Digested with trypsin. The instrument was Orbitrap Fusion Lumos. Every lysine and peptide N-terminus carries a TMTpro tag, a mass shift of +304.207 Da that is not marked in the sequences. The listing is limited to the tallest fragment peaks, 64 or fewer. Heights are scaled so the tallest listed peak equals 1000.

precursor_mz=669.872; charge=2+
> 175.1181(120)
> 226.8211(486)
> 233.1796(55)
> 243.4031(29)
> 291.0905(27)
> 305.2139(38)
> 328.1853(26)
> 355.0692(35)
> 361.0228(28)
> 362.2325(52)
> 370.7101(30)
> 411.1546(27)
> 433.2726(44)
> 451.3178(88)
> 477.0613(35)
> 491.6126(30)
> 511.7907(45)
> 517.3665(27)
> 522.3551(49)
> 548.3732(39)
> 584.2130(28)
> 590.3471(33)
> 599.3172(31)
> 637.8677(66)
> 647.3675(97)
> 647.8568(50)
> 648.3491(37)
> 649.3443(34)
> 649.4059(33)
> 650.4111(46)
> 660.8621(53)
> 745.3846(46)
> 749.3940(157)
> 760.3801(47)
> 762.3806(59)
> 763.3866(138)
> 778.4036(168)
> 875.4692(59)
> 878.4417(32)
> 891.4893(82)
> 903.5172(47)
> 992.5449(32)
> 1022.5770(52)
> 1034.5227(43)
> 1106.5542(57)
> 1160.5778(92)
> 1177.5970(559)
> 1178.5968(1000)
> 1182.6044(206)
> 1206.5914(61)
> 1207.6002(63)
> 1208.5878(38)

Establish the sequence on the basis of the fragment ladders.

Neutral mass 1337.729 Da (precursor m/z 669.872, 2+).

y ions in order from the C-terminus, measured from water plus a proton (19.018):
y1 175.1181: +156.1003 = R
y(n) 749.3940: +574.2759 = a gap (residues unknown)
y(n) 878.4417: +129.0477 = E
The gap from the last y ion to the whole peptide (MH+) is 460.30, which corresponds to perhaps R, or G + V, after taking off the terminal +304.21 (order unknown)

Start at 1.007 (a proton) and follow the b series from the N-terminus:
b1 362.2325: +361.2252 = G with the terminal +304.21
b3 590.3471: +228.1146 = perhaps D + L/I, or E + V (order unknown)
b4 647.3675: +57.0204 = G
b5 778.4036: +131.0361 = M
b6 891.4893: +113.0857 = L/I
b7 992.5449: +101.0556 = T
(MH+ - H2O) less the final b ion: 328.18 = a gap (residues unknown)

Between the cleavages of b 362.2325 and y 878.4417, by the precursor mass: 99.07 = V
Between the cleavages of b 992.5449 and y 175.1181, by the precursor mass: 172.08 = perhaps A + T (order unknown)

These steps get as far as GVEGMLT[172.08 Da]R, leaving the gaps open. L stands for leucine or isoleucine, which have the same mass.

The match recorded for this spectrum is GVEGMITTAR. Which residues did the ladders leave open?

The gap of 172.08 is TA, calculated 172.085.
The whole peptide comes to 1337.730 Da, against 1337.729 measured.

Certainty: secure
Matched peaks:
- 175.12: y1
- 305.21: intact tag
- 362.23: b1
- 590.35: b3
- 647.37: b4
- 660.86: parent-H2O^2
- 749.39: y7
- 778.40: b5
- 878.44: y8
- 891.49: b6
- 992.54: b7